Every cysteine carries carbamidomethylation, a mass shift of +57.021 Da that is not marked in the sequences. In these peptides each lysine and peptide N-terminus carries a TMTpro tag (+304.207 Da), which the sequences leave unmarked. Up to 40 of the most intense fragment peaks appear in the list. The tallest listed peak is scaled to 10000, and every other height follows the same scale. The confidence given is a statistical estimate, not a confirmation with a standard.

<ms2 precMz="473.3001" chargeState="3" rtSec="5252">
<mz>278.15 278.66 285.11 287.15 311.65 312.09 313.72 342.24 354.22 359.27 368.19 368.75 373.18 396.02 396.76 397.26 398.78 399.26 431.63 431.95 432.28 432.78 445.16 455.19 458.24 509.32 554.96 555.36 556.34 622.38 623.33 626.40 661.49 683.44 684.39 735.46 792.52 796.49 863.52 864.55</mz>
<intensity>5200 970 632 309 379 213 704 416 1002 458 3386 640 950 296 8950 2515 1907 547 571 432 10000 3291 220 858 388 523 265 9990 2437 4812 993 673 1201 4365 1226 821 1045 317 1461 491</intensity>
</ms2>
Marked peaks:
432.28	b6(2+)
555.36	y5
396.76	b5(2+)
278.15	y5(2+)
622.38	b3 or b10(2+)
683.44	y7
368.19	b4(2+)
556.34	y5 isotope
398.78	y8(2+)
863.52	b6
684.39	y7 isotope
792.52	b5
455.19	y9(2+)
735.46	b4
313.72	y6(2+)
626.40	y6
509.32	b2
864.55	b6 isotope
359.27	y3
458.24	y4
796.49	y8
Proposed sequence: GFILGAPVALR
Chance of being right: 99%
Modifications: only the fixed ones | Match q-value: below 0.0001 | Source protein: Adenine phosphoribosyltransferase (apt, A0A291Q492) | Residues: 67-77 | Precursor neutral mass: 1416.878 Da

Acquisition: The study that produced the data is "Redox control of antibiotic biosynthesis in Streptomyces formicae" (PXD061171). Species sampled: Streptomyces formicae. Sample conditions: material: whole-cell biomass; medium: SFM agar; time: 5 days growth. Proteolysis was carried out with trypsin. These are CID spectra acquired on Orbitrap Eclipse. Fragments were measured at unit resolution, so match them within 0.5 m/z.